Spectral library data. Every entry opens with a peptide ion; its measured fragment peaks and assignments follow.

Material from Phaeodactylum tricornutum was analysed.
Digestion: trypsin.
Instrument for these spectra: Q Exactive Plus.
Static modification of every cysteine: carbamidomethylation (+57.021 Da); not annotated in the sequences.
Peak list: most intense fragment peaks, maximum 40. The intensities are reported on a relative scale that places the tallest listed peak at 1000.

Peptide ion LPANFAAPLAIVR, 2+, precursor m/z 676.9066
102.055 ... 111,
110.071 ... 224,
120.080 ... 510 imm(F),
129.102 ... 276,
136.075 ... 336,
141.101 ... 242 internal-PA-CO,
147.112 ... 112,
159.091 ... 124,
169.096 ... 377 internal-PA,
173.128 ... 110,
175.118 ... 345 y1,
183.148 ... 369 a2,
185.164 ... 104,
201.122 ... 192,
211.143 ... 386 b2,
244.128 ... 116,
244.164 ... 177,
262.117 ... 105 internal-NF,
264.168 ... 107 b3-H2O,
282.179 ... 396 b3,
283.138 ... 574 internal-PAN,
333.154 ... 120 internal-ANF,
396.222 ... 139 b4,
402.211 ... 189,
430.206 ... 195 internal-PANF,
484.216 ... 111,
501.241 ... 119 internal-PANFA,
515.295 ... 129,
555.245 ... 101,
620.362 ... 121 y12^2,
668.441 ... 935 y6,
739.478 ... 665 y7,
810.514 ... 1000 y8,
812.402 ... 95,
954.464 ... 161,
957.582 ... 471 y9,
1039.523 ... 126,
1071.626 ... 507 y10,
1142.661 ... 498 y11,
1153.629 ... 96
Confidence in the match: 0.99

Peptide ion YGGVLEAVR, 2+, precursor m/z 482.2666
70.066 ... 224,
72.081 ... 353 imm(V),
74.061 ... 57,
84.045 ... 95 imm(E-H2O),
84.081 ... 141,
86.097 ... 725 imm(L/I),
88.040 ... 31,
101.071 ... 56,
102.055 ... 61 imm(E),
110.072 ... 130,
119.049 ... 40,
120.081 ... 169,
129.102 ... 250,
130.086 ... 58,
136.076 ... 1000 imm(Y),
143.118 ... 120 internal-AV-CO,
147.044 ... 36,
147.113 ... 79,
148.076 ... 42,
158.092 ... 38 y1-NH3,
159.092 ... 32,
171.113 ... 32 internal-AV,
175.119 ... 208 y1,
185.165 ... 49,
186.124 ... 37,
193.097 ... 93 a2,
214.118 ... 37 internal-GGV,
221.092 ... 164 b2,
258.144 ... 44,
278.113 ... 170 b3,
314.173 ... 30 internal-LEA,
345.224 ... 85 y3,
349.187 ... 76,
474.267 ... 107 y4,
587.351 ... 223 y5,
605.819 ... 40,
686.423 ... 28 y6,
704.384 ... 30,
743.440 ... 120 y7,
800.461 ... 221 y8
Confidence in the match: 0.99